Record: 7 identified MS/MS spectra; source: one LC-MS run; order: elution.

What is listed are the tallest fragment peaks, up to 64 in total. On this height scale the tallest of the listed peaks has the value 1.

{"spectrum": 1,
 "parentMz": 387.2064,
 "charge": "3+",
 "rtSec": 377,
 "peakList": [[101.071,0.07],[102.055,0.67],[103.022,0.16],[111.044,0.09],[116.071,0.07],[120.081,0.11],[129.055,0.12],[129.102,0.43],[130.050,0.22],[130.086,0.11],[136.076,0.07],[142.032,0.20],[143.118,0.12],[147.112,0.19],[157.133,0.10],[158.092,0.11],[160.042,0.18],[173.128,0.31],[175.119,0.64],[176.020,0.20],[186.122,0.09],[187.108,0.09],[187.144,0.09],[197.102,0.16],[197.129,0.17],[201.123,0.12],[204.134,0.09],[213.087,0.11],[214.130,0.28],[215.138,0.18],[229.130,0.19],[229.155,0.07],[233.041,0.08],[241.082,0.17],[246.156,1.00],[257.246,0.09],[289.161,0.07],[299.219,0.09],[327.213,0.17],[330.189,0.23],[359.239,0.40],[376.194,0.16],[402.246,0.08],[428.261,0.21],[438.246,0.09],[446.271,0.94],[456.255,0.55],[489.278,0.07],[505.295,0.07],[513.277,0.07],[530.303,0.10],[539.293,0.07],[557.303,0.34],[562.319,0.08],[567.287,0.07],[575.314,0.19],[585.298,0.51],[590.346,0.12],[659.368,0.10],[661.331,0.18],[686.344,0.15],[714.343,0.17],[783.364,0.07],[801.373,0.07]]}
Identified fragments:
y1	175.12
y2	246.16
y3	359.24
y4	446.27
y5	575.31
b2	214.13
b3	327.21
b4	456.26
b5	585.30
b6	714.34
b7	801.37
y1-NH3	158.09
y2-NH3	229.13
y4-H2O	428.26
y5-H2O	557.30
y6-H2O	686.34
b2-NH3	197.10
b4-H2O	438.25
b5-H2O	567.29
b7-H2O	783.36
a3	299.22
int. SI-CO	173.13
int. SI	201.12
Imm-E	102.06
Top hit: GRLEEESIAR
Chance of being right: 99%
PTMs: none
Calculated monoisotopic mass: 1158.5993 Da
Protein match: Myosin-2 heavy chain (mhcA, P08799)
Residues: 1965-1974
Neutral mass: 1158.597 Da

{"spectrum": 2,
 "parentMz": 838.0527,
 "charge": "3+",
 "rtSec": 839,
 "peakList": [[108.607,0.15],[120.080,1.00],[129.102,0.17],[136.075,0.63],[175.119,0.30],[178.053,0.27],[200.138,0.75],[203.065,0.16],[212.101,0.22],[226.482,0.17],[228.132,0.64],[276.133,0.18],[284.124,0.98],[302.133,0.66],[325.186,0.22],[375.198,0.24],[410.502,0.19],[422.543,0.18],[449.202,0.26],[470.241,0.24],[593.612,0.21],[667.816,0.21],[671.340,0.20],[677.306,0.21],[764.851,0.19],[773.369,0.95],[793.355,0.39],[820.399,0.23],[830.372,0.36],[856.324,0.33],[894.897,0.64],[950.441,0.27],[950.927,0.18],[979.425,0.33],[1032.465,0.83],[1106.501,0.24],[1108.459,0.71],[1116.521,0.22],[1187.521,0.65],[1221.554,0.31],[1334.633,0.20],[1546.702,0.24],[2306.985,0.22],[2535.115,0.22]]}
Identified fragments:
y1	175.12
y4	470.24
y7	793.36
y9	979.43
y10	1108.46
y11	1221.55
y12	1334.63
y12++	667.82
y14++	773.37
y15++	830.37
y16++	894.90
y18++	1032.47
b2	203.07
b3	302.13
b4	449.20
y14-NH3++	764.85
y17-NH3++	950.44
b3-H2O	284.12
int. NL-CO	200.14
int. NP	212.10
int. NL	228.13
int. FQ	276.13
int. PNL	325.19
Imm-F	120.08
Top hit: DSVFFQENPNLIEGEGHEHSAR
Chance of being right: 99%
PTMs: none
Calculated monoisotopic mass: 2511.1415 Da
Protein match: Vacuolar proton translocating ATPase 100 kDa subunit (vatM, Q54E04)
Residues: 141-162
Neutral mass: 2511.136 Da

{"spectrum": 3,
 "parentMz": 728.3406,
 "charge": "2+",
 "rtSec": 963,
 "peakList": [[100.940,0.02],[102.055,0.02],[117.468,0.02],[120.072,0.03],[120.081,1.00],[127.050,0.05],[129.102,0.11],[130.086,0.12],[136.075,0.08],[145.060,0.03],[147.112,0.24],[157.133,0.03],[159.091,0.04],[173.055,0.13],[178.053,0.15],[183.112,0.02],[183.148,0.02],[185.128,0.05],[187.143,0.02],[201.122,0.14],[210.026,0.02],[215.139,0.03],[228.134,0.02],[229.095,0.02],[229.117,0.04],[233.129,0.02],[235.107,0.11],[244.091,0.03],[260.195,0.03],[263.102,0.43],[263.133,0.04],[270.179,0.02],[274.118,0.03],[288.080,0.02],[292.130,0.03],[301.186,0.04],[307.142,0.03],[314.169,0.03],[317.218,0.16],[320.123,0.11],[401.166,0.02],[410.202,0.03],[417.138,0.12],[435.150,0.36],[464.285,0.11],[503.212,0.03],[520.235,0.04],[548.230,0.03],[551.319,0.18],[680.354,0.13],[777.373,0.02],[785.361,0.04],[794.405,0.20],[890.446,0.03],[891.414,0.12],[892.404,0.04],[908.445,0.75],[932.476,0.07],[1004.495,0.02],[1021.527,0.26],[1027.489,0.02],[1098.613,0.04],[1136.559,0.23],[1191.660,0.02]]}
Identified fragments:
y1	147.11
y2	260.20
y3	317.22
y4	464.29
y5	551.32
y6	680.35
y7	794.41
y8	908.45
y9	1021.53
y10	1136.56
b2	173.06
b3	320.12
b4	435.15
b5	548.23
y1-H2O	129.10
y1-NH3	130.09
y7-NH3	777.37
y8-NH3	891.41
y9-NH3	1004.50
b4-H2O	417.14
a2	145.06
a3	292.13
a5	520.24
int. DI-CO	201.12
int. IN	228.13
int. NN	229.10
int. DI	229.12
int. SF	235.11
int. NE	244.09
int. DF	263.10
Imm-E	102.06
Imm-F	120.08
Top hit: GDFDINNESFGIK
Chance of being right: 99%
PTMs: none
Calculated monoisotopic mass: 1454.6678 Da
Protein match: Ras-related protein Rab-2A (rab2A, P36409)
Residues: 173-185
Neutral mass: 1454.667 Da

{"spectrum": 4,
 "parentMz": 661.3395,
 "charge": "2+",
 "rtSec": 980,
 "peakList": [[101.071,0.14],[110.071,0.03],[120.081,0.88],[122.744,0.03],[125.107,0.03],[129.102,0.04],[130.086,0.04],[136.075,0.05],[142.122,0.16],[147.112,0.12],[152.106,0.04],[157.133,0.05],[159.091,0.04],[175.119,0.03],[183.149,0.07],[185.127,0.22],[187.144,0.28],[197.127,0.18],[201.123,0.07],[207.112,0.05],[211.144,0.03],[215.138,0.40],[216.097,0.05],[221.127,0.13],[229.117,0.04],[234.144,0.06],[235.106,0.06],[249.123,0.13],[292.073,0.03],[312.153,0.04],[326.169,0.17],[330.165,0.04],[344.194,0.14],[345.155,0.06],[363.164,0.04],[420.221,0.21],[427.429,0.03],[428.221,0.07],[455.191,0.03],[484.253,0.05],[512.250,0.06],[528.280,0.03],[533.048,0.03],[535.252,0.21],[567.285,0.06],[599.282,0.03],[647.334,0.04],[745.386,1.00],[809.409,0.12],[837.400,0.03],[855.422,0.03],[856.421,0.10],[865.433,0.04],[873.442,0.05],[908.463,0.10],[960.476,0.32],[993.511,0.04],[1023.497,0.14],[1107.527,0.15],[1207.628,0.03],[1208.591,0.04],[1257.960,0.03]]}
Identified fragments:
y1	147.11
y2	234.14
y3	420.22
y4	535.25
y6	745.39
y7	873.44
y8	960.48
y10	1208.59
b2	215.14
y1-H2O	129.10
y1-NH3	130.09
y7-NH3	856.42
y7-H2O++	428.22
b2-H2O	197.13
b3-H2O	344.19
a2	187.14
int. PI-CO	183.15
int. ID-CO	201.12
int. FS-CO	207.11
int. PI	211.14
int. SQ	216.10
int. TF-CO	221.13
int. ID	229.12
int. FS	235.11
int. TF	249.12
int. PID	326.17
int. FSQ-H2O	345.16
int. FSQ	363.16
int. PIDW	512.25
int. PIDWS	599.28
Imm-Q	101.07
Imm-F	120.08
Imm-W	159.09
Top hit: LTFSQPIDWSK
Chance of being right: 90%
PTMs: none
Calculated monoisotopic mass: 1320.6714 Da
Protein match: Ubiquitin domain-containing protein (DDB_G0269462, Q55DZ2)
Residues: 467-477
Neutral mass: 1320.664 Da

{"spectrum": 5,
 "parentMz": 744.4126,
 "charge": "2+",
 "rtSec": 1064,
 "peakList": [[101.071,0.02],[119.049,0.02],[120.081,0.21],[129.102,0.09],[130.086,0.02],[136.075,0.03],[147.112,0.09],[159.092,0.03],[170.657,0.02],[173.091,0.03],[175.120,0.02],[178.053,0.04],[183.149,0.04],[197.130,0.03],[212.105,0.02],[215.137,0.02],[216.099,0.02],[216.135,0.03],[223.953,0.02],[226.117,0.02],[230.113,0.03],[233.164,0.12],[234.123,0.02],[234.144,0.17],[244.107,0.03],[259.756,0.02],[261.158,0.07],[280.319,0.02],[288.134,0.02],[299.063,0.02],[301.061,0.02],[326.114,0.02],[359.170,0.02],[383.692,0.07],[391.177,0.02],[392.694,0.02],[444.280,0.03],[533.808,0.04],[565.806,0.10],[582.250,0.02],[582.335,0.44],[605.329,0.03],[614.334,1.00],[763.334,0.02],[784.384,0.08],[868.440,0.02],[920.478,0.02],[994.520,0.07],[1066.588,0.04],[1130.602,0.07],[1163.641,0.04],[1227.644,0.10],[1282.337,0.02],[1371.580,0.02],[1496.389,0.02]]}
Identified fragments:
y1	147.11
y2	234.14
y4	444.28
y8	920.48
y10	1130.60
y10++	565.81
y11	1227.64
y11++	614.33
b2	261.16
y1-H2O	129.10
y1-NH3	130.09
y2-H2O	216.14
y10-CH4SO++	533.81
y11-CH4SO++	582.34
y11-H2O++	605.33
a2	233.16
Imm-F	120.08
Top hit: LFPPIEM[Oxidation]ISPISK
Chance of being right: 99%
PTMs: oxidation on M7
Calculated monoisotopic mass: 1486.8105 Da
Protein match: Myosin heavy chain kinase A (mhkA, P42527)
Residues: 616-628
Neutral mass: 1486.811 Da

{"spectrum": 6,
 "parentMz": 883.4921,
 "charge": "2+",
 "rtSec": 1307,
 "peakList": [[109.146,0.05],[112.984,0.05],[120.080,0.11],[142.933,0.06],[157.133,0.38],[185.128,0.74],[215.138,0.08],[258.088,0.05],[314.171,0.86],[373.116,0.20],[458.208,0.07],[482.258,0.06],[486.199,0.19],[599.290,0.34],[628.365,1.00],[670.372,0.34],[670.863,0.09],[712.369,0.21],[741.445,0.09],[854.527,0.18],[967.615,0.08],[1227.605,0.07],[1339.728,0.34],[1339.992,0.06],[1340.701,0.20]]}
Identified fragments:
y6	628.37
y7	741.45
y8	854.53
y9	967.62
y12	1339.73
y12++	670.37
b2	185.13
b3	314.17
a2	157.13
int. PC[Carbamidomethyl]	258.09
int. PC[Carbamidomethyl]D	373.12
int. PAALE	482.26
int. IPC[Carbamidomethyl]D	486.20
int. PC[Carbamidomethyl]DILI	712.37
Top hit: ALEIPC[Carbamidomethyl]DILIPAALEK
Chance of being right: 90%
PTMs: carbamidomethylation on C6
Calculated monoisotopic mass: 1764.9696 Da
Protein match: Glutamate dehydrogenase, mitochondrial (gluD, Q54KB7)
Residues: 327-342
Neutral mass: 1764.970 Da

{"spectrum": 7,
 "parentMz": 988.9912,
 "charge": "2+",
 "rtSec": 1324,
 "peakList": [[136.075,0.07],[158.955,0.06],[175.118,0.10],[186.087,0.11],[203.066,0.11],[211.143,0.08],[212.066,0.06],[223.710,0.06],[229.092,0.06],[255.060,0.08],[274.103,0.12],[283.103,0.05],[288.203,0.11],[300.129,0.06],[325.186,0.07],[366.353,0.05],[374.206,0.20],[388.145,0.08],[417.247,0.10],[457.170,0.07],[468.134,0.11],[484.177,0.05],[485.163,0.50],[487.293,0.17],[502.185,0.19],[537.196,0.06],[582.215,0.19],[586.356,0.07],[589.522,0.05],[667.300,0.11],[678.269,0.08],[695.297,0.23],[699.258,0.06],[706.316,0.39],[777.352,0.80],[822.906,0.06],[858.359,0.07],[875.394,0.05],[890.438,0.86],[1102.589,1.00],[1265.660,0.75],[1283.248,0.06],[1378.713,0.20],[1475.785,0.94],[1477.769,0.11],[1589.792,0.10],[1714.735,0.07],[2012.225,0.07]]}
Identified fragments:
y1	175.12
y2	288.20
y3	417.25
y5	706.32
y6	777.35
y7	890.44
y9	1102.59
y10	1265.66
y12	1475.79
b2	203.07
b3	274.10
b4	388.15
b5	502.19
b8	875.39
b5-H2O	484.18
b5-NH3	485.16
b6-NH3	582.22
b7-NH3	695.30
b8-NH3	858.36
int. AN	186.09
int. PL	211.14
int. NN	229.09
int. ANN	300.13
int. NPL	325.19
int. PLY	374.21
int. PLYL	487.29
int. PLYLV	586.36
Imm-Y	136.08
Top hit: SDANNPLYLVLAC[Carbamidomethyl]EELR
Chance of being right: 99%
PTMs: carbamidomethylation on C13
Calculated monoisotopic mass: 1975.9673 Da
Protein match: WD40 repeat-containing protein (DDB_G0293070, Q54CB5)
Residues: 1197-1213
Neutral mass: 1975.968 Da

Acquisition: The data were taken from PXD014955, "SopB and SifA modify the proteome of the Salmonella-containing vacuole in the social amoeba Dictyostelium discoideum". The study's record names Dictyostelium discoideum and Salmonella enterica subsp. enterica serovar Typhimurium str. 14028S. The sample: fraction: gel slice 1. Protein digestion was performed with trypsin. Note that the data were acquired on Q Exactive with HCD fragmentation.